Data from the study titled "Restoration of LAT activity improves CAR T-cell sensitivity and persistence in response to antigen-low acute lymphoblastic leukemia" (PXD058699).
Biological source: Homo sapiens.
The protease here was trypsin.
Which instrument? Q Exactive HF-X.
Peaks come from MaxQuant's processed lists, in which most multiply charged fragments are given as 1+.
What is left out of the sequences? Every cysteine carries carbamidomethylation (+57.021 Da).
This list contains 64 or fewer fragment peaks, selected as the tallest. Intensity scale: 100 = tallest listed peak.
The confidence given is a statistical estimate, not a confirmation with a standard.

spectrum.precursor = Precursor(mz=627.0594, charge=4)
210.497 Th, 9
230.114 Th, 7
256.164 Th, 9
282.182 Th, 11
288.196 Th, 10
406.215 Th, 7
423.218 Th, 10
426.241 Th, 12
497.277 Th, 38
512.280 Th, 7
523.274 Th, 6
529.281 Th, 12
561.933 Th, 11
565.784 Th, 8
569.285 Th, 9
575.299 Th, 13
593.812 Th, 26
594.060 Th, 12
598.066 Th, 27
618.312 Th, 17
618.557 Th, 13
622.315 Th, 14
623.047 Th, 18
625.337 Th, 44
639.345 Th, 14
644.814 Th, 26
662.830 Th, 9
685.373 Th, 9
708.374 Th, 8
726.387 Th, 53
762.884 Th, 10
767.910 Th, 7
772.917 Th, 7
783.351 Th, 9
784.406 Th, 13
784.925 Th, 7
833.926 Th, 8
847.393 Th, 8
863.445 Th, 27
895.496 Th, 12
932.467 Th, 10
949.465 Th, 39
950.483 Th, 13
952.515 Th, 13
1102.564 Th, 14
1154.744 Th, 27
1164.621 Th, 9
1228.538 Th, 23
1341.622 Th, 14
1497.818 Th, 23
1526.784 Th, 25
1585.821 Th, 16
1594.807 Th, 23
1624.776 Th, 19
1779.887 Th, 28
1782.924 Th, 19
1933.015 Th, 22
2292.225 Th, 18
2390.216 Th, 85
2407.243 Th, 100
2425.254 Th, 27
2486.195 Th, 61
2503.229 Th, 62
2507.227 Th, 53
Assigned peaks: y(4) at 426.241, y(5) +A at 497.277, y(6) +Q at 625.337, y(7) +T at 726.387, y(8) +H at 863.445, y(9) +S at 950.483, y(11) +TI at 1164.621, y(12)^2 +I at 639.345, y(15) +GNH at 1585.821, y(15)^3 at 529.281, y(18) +PLH at 1933.015, y(21) +R[Label:13C(6)]QS[Phospho] at 2390.216, b(3) +DR[Label:13C(6)]Q at 406.215, b(6) +S[Phospho]PL at 783.351, b(10) at 1228.538, b(11) +I at 1341.622, y(7)-H2O at 708.374, y(8)-H2O^2 at 423.218, y(9)-H2O at 932.467, y(10)-H2O^2 at 523.274, y(15)-H2O^2 at 784.406, y(21)-H3PO4 at 2292.225, b(6)-H3PO4 at 685.373, b(10)-H3PO4^2 at 565.784, b(14)-H2O at 1624.776, b(14)-H3PO4^2 at 772.917, b(16)-H3PO4 at 1782.924, int. TQ at 230.114
Top candidate: DR[Label:13C(6)]QS[Phospho]PLHGNHITISHTQATGSR[Label:13C(6)]
Confidence: very strong
Calculated mass: 2504.2073 Da
Error: +0.5 ppm
Explained intensity: 40%
Bond coverage: 13 of 21
Observed mass: 2504.208 Da
Residues whose order the peaks leave open: R2-Q3, P5-L6, G8-H10, T12-I13, T19-R22